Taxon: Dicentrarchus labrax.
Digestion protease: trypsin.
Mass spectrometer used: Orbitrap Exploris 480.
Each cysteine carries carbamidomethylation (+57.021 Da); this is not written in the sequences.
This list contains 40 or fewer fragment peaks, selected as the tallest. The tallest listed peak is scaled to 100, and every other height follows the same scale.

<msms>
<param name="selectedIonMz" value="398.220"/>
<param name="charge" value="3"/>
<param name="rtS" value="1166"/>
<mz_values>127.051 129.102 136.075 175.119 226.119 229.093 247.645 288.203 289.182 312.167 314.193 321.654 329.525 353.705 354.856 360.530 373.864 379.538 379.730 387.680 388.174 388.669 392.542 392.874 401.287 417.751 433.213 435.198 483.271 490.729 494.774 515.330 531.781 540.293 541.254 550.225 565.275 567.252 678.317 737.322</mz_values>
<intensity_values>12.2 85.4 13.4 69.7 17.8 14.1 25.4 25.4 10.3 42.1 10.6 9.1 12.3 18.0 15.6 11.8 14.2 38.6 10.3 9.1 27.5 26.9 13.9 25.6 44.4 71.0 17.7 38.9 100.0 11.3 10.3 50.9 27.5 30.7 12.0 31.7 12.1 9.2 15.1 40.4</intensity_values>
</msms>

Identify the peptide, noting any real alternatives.
RYDDKNIIR
Reliability: 99%

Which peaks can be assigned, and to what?
175.119 -> y1 | 288.203 -> y2 | 401.287 -> y3 | 515.330 -> y4 | 379.730 -> y6^2+ | 435.198 -> b3 | 550.225 -> b4 | 678.317 -> b5 | 387.680 -> b6-18^2+ | 388.174 -> b6-17^2+ | 392.542 -> precursor-17^3+ | 136.075 -> Imm-Y

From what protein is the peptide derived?
VWFA domain-containing protein (zmp:0000001082, A0A8P4G888), residues 282 to 290 (not unique: other genes encoding it, 3).

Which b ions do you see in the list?
b3, b4 and b5.